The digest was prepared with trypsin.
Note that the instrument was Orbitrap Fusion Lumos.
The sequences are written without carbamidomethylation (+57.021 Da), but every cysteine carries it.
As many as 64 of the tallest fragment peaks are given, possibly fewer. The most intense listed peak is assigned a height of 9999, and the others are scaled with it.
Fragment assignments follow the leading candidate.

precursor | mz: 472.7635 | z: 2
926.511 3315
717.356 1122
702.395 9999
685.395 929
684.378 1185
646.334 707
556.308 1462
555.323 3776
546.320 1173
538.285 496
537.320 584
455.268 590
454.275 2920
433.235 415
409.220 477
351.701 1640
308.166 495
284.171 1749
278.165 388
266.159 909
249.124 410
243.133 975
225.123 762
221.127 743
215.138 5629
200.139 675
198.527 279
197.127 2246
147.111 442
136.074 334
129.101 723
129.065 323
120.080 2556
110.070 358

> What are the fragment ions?
y(1) 147.11 | y(2) 284.17 | y(4) 454.28 | y(5) 555.32 | y(5)++ 278.17 | y(6) 702.40 | y(6)++ 351.70 | b(2) 243.13 | y(1)-H2O 129.10 | y(2)-H2O 266.16 | y(6)-H2O 684.38 | b(2)-H2O 225.12 | a(2) 215.14 | FT-CO internal 221.13 | FT internal 249.12 | TGLH internal 409.22 | H immonium 110.07 | F immonium 120.08

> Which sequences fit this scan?
EIFTGLHK (0.99)

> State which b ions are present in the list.
b2.

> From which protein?
Gp150, isoform D (Gp150, Q8MLT4), residues 624 to 631; it is shared, with other genes numbering 1.